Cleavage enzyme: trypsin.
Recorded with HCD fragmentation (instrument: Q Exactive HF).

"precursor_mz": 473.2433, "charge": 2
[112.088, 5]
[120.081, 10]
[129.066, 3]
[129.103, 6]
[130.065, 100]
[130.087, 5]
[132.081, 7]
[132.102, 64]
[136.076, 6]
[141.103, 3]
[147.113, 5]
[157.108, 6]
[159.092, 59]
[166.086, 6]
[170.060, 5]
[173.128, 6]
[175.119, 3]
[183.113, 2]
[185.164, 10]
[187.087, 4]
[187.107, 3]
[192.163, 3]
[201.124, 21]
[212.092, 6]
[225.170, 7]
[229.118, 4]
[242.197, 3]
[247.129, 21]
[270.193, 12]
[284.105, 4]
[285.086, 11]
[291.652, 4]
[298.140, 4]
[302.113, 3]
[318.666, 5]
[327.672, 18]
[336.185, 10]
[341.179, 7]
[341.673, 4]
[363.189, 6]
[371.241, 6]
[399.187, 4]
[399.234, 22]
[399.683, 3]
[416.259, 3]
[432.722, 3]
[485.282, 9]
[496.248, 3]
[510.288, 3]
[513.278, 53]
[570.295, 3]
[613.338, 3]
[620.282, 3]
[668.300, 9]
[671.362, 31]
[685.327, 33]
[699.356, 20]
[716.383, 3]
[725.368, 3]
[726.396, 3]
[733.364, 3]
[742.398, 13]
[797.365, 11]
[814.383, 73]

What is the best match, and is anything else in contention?
  RLENWDI | 98%

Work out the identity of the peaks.
814.383 = b(6); 132.102 = y(1); 159.092 = imm. W; 513.278 = b(4); 671.362 = a(5); 399.234 = b(3); 247.129 = y(2); 699.356 = b(5); 270.193 = b(2); 797.365 = b(6)-NH3; 485.282 = a(4); 341.179 = b(5)-H2O++; 371.241 = a(3); 112.088 = imm. R-NH3; 229.118 = y(2)-H2O; 341.673 = b(5)-NH3++; 399.187 = b(6)-NH3++; 496.248 = b(4)-NH3; 302.113 = internal WD; 242.197 = a(2)

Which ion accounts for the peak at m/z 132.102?
It is y(1) at m/z 132.102: the last residue (I), charge 1+.

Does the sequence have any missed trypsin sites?
Yes: after R1 (1 in all).

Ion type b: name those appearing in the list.
b2, b3, b4, b5 and b6.